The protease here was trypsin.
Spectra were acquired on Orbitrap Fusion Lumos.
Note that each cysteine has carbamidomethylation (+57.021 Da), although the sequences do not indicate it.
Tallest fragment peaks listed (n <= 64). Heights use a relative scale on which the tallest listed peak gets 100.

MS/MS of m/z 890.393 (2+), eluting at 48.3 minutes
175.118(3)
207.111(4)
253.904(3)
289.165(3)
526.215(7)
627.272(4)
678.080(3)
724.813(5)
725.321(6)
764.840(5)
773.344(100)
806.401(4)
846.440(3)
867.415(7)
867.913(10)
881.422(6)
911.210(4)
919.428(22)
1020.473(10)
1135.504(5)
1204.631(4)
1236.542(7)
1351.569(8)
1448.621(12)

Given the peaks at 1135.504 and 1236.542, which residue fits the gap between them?
The observed gap, 101.038, agrees with the residue mass of threonine (T), 101.048.

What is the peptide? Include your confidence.
1) AYPPDTDTPGFAEENR (0.99)

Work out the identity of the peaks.
y1	175.118
y2	289.165
y8	919.428
y9	1020.473
y10	1135.504
y11	1236.542
y12	1351.569
y13	1448.621
y13++	724.813
y14++	773.344
y14-NH3++	764.840
b6-H2O	627.272
a2	207.111
internal-PPDTD	526.215
y13++ isotope	725.321

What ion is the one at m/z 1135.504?
m/z 1135.504 corresponds to y10, i.e. the last 10 residues (DTPGFAEENR), charge 1+.

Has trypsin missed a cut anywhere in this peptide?
None present.

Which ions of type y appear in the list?
y1, y2, y8, y9, y10, y11, y12, y13 and y14.

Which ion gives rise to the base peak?
The annotation at m/z 773.344 is y14++, which stands for the last 14 residues (PPDTDTPGFAEENR), charge 2+.